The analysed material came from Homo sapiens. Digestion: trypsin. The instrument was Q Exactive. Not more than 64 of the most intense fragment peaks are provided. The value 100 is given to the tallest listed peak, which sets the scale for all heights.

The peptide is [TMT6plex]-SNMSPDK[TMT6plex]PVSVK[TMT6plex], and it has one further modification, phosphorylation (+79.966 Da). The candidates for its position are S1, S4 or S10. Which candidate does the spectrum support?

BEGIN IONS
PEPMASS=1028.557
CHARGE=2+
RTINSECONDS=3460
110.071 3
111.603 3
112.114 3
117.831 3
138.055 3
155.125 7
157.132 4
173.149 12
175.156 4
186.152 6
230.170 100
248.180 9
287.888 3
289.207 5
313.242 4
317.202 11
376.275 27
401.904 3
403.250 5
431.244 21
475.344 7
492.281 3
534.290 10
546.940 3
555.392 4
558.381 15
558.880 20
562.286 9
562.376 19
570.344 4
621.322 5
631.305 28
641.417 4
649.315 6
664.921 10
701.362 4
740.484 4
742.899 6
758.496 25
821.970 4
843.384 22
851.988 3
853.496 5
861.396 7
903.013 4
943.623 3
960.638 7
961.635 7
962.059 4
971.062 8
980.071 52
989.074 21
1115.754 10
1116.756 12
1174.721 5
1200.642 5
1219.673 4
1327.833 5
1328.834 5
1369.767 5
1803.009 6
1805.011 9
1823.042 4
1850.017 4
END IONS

site: S4 | peptide: [TMT6plex]-SNMS[Phospho]PDK[TMT6plex]PVSVK[TMT6plex]. A fit to b(1)+ at 317.202, b(2)+ at 431.244 and b(3)+ at 562.286 is obtained with S4 and not with S1. Placement on S4 fits y(6)++ at 558.381, y(3)+ at 562.376 and y(5)+ at 758.496; placement on S10 does not.

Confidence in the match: confident, 99%
Peak identities:
tag ion	230.170
a(1)+	289.207
b(1)+	317.202
y(1)+	376.275
a(2)+	403.250
b(2)+	431.244
y(2)+	475.344
a(3)+	534.290
y(6)++	558.381
y(6)++ M+1	558.880
b(3)+	562.286
y(3)+	562.376
int(PDK[TMT6plex])	570.344
b(4)-H3PO4+	631.305
int(K[TMT6plex]PVS)	641.417
y(5)-H2O+	740.484
y(5)+	758.496
b(6)-H3PO4+	843.384
int(PDK[TMT6plex]PVS)	853.496
y(6)+	1115.754
y(6)+ M+1	1116.756
b(7)-H3PO4+	1200.642
y(8)+	1327.833
y(8)+ M+1	1328.834